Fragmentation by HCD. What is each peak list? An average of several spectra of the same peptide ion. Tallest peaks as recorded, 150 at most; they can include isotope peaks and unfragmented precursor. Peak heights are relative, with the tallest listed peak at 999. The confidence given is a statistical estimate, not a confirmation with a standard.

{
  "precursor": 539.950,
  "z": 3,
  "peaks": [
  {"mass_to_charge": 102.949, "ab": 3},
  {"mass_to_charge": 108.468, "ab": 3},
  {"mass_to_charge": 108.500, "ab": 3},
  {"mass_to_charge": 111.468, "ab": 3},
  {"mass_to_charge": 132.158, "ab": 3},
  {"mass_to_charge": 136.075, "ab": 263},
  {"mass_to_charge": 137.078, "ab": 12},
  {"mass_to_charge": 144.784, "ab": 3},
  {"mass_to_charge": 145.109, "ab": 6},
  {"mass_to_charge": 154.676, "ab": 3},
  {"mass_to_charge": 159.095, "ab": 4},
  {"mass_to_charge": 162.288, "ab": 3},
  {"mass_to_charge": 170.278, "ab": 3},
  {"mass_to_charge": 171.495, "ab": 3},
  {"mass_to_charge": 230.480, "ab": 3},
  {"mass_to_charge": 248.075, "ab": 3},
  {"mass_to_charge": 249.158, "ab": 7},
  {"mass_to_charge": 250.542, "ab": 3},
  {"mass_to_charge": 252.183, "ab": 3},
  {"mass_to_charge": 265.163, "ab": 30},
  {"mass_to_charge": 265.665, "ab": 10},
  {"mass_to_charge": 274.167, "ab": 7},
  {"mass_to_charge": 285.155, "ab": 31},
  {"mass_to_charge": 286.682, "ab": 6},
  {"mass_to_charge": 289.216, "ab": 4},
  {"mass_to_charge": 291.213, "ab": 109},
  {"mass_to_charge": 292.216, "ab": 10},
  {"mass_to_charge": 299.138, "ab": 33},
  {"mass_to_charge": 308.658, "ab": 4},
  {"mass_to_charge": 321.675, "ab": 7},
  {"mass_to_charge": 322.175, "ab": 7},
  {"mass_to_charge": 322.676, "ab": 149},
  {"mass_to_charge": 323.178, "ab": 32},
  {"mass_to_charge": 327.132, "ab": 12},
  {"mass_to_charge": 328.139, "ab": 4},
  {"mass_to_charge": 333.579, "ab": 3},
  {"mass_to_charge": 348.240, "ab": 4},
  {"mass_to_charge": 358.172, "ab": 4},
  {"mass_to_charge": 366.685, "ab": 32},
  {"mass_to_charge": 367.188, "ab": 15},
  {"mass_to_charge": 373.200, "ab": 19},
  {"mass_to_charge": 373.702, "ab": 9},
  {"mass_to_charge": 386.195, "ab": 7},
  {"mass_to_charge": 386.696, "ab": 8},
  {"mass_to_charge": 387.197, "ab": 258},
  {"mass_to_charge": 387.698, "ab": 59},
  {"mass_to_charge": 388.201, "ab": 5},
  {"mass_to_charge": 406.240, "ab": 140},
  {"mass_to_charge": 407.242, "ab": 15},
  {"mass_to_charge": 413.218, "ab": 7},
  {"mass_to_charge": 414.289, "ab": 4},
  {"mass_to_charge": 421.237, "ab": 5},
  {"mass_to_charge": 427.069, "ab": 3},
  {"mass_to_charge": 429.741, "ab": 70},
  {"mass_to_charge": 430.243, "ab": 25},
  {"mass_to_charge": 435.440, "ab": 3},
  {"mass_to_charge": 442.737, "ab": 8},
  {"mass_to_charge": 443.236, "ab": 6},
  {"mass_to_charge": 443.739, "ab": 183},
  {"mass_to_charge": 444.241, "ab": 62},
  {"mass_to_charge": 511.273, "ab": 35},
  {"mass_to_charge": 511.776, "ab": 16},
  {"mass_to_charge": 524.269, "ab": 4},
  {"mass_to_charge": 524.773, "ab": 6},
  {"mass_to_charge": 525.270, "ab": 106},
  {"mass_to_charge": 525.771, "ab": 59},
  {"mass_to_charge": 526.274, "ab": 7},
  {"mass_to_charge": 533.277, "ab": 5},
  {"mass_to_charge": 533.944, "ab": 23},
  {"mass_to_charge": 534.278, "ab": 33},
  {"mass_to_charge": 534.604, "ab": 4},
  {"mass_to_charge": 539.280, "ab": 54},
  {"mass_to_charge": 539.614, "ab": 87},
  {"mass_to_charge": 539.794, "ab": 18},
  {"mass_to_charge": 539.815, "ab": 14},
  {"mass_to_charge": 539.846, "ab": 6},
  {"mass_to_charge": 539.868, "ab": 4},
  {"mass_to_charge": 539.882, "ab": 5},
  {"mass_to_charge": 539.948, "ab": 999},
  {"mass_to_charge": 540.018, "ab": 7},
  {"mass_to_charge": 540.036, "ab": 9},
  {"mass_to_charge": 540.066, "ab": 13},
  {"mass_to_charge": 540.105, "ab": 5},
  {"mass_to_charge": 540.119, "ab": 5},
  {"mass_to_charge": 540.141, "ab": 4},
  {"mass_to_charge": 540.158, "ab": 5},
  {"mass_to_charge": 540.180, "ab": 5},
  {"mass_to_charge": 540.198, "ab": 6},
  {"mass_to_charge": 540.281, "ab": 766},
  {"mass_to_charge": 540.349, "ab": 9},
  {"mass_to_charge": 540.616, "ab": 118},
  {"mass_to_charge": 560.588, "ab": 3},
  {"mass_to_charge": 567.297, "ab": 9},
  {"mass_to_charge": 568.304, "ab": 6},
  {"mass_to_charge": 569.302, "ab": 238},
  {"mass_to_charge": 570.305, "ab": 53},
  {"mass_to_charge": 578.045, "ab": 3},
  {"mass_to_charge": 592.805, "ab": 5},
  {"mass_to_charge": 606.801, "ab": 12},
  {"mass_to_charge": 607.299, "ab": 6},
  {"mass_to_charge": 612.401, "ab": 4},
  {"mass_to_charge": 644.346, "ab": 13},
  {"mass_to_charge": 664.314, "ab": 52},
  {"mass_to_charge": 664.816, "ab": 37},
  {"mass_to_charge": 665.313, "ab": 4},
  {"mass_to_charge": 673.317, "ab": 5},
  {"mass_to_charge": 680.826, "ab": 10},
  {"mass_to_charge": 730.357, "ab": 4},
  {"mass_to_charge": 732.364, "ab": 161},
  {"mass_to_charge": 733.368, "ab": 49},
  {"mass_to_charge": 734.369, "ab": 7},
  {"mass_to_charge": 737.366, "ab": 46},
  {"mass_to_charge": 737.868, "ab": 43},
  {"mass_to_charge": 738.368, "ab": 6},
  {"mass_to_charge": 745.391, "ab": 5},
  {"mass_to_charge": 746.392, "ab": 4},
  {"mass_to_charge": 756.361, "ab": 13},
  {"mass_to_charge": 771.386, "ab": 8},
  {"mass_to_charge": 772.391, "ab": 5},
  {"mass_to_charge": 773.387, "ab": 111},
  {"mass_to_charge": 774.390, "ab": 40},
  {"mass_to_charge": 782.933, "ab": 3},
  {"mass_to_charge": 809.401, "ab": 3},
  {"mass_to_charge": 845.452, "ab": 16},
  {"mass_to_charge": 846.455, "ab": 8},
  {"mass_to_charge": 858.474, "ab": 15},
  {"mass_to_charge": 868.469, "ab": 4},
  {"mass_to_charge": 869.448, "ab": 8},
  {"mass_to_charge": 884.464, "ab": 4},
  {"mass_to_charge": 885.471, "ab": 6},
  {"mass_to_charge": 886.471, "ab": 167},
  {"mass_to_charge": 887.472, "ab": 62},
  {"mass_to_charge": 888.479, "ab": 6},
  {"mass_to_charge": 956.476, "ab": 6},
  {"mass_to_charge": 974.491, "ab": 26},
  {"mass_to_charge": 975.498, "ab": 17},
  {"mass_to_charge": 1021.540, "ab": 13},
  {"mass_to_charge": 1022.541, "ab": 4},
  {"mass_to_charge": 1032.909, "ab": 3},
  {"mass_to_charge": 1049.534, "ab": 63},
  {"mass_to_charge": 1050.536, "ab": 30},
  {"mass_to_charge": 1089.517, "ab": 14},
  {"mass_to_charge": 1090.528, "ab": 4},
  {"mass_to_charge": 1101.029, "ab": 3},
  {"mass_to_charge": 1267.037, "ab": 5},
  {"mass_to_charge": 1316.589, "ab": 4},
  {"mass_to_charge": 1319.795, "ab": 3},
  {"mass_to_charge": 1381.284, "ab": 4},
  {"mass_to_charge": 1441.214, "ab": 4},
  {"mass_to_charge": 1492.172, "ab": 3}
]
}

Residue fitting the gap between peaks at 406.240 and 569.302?
Gap of 163.062 observed, consistent with residue mass 163.063 for tyrosine (Y).

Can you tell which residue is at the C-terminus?
Lysine, symbol K.

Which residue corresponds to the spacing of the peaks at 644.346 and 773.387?
The observed gap, 129.041, agrees with the residue mass of glutamate (E), 129.043.

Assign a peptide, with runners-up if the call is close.
#1 (itraq4)-IRDDEIYYDK(itraq4) - 0.99

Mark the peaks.
136.075 imm(Y), 137.078 imm(Y) iso1, 145.109 intact tag, 265.163 b3++, 265.665 b3++ iso1, 285.155 y3++, 291.213 y1, 292.216 y1 iso1, 299.138 int YY-CO, 322.676 b4++, 323.178 b4++ iso1, 327.132 int YY, 328.139 int YY iso1, 358.172 y4-NH3++, 366.685 y4++, 367.188 y4++ iso1, 387.197 b5++, 387.698 b5++ iso1, 388.201 b5++ iso2, 406.240 y2, 407.242 y2 iso1, 414.289 b2, 443.739 b6++, 444.241 b6++ iso1, 525.270 b7++, 525.771 b7++ iso1, 526.274 b7++ iso2, 533.944 precursor-H2O+++, 534.278 precursor-H2O+++ iso1, 534.604 precursor-H2O+++ iso2, 539.948 precursor+++, 569.302 y3, 570.305 y3 iso1, 606.801 b8++, 607.299 b8++ iso1, 644.346 b4, 664.314 b9++, 664.816 b9++ iso1, 665.313 b9++ iso2, 680.826 y9++, 732.364 y4, 733.368 y4 iso1, 734.369 y4 iso2, 745.391 a5, 746.392 a5 iso1, 756.361 b5-NH3, 773.387 b5, 774.390 b5 iso1, 845.452 y5, 846.455 y5 iso1, 858.474 a6, 869.448 b6-NH3, 886.471 b6, 887.472 b6 iso1, 888.479 b6 iso2, 956.476 y6-H2O, 974.491 y6, 975.498 y6 iso1, 1021.540 a7, 1022.541 a7 iso1, 1049.534 b7, 1050.536 b7 iso1, 1089.517 y7, 1090.528 y7 iso1

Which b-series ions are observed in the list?
b2, b3, b4, b5, b6, b7, b8 and b9.

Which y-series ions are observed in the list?
y1, y2, y3, y4, y5, y6, y7 and y9.

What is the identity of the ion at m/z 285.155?
The ion y3++ gives the peak at m/z 285.155; it corresponds to the last 3 residues (YDK), charge 2+.